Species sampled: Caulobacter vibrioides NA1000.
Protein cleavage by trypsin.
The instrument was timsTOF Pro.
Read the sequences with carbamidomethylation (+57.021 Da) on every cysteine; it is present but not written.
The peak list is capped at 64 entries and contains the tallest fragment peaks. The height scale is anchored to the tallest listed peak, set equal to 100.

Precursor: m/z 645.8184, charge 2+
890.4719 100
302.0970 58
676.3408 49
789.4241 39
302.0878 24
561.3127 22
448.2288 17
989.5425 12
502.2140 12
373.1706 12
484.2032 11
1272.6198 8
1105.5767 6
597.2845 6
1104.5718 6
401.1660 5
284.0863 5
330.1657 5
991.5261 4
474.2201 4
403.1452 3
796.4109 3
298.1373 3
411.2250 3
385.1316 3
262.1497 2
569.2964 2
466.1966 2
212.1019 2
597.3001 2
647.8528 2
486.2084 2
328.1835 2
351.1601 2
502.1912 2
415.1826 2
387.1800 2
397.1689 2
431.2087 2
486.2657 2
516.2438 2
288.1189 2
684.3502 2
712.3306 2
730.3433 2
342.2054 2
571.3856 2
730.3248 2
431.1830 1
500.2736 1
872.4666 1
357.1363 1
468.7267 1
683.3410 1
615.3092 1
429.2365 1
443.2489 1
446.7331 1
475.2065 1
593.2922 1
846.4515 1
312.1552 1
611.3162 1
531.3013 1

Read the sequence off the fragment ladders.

The precursor ion (m/z 645.8184, charge 2+) has a neutral mass of 1289.622 Da.

The y ladder begins at 19.018 (water plus a proton) and is read from the C-terminus:
y2 262.1497: +243.1319 = possibly D + K, or R + S (order not shown)
y3 448.2288: +186.0791 = W
y4 561.3127: +113.0839 = L/I
y5 676.3408: +115.0281 = D
y6 789.4241: +113.0833 = L/I
y7 890.4719: +101.0478 = T
y8 989.5425: +99.0706 = V
y9 1104.5718: +115.0293 = D
What remains between the final y ion and the whole peptide (MH+)? 186.06 = possibly A + D, or E + G (order not shown)

b ladder from the N-terminus, baseline proton = 1.007:
b ion 302.0970: +301.0897 = possibly D + W (order not shown)
b ion 401.1660: +99.0690 = V
b ion 502.2140: +101.0480 = T
b ion 730.3248: +228.1108 = possibly D + L/I, or E + V, or M + P (order not shown)

These singly charged ions give only part of the sequence: <186.06>DVTLDLW<243.1319>. L stands for leucine or isoleucine, which have the same mass.

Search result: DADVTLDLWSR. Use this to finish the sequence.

- DA: calculated 186.064, observed 186.06
- SR: calculated 243.133, observed 243.1319
Peptide mass: 1289.625 Da (calculated).

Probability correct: 0.99
Interpreted peaks: 262.1497 (y2), 284.0863 (b3-18), 302.0970 (b3), 312.1552 (TLD-18 internal), 330.1657 (TLD internal), 373.1706 (a4), 401.1660 (b4), 429.2365 (DVTL internal), 431.2087 (y3-17), 443.2489 (TLDL internal), 448.2288 (y3), 474.2201 (a5), 484.2032 (b5-18), 486.2657 (y8-18^2), 502.2140 (b5), 561.3127 (y4), 597.2845 (b6-18), 676.3408 (y5), 730.3248 (b7), 789.4241 (y6), 872.4666 (y7-18), 890.4719 (y7), 989.5425 (y8), 1104.5718 (y9), 1105.5767 (y9+i)